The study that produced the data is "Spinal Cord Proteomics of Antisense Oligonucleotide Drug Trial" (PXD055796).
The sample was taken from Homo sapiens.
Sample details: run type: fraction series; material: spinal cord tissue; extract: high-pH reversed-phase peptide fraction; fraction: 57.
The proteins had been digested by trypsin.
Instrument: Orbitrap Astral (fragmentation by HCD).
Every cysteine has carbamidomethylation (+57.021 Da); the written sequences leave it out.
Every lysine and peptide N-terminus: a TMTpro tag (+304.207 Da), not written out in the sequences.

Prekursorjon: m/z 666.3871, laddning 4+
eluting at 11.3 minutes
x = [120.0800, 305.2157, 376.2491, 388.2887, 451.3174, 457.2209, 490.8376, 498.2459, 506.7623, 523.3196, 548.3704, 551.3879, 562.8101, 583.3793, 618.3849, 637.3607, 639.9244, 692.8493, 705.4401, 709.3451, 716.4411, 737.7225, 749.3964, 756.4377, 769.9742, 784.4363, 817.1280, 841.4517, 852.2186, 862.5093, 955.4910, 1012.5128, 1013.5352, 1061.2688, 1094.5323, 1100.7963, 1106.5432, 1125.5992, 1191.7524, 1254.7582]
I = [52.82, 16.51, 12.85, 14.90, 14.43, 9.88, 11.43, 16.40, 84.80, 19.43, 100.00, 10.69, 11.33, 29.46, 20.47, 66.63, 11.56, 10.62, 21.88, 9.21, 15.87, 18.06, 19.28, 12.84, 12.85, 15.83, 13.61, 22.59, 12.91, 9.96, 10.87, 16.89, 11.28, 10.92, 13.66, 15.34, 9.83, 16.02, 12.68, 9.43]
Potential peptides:
1) AFNFGNGLQMLGQKPK	0.99
Chemical formula: C103[13C]21H199N25[15N]6O30S; Calculated mass: 2661.5246 Da; Intensity explained: 57%; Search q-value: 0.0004; Protein match: Fatty acid CoA ligase Acsl3 (ACSL3, O95573); Location: 144-159; Residues whose order the peaks leave open: G12-Q13
Peak assignments:
ion	m/z
imm. F	120.0800
whole tag	305.2157
b1	376.2491
y1	451.3174
y3^2	490.8376
b2	523.3196
y2	548.3704
y5^2	583.3793
internal GQK	618.3849
b3	637.3607
y6^2	639.9244
y7^2	705.4401
a4	756.4377
b4	784.4363
b5	841.4517
b6	955.4910
b7	1012.5128
b8	1125.5992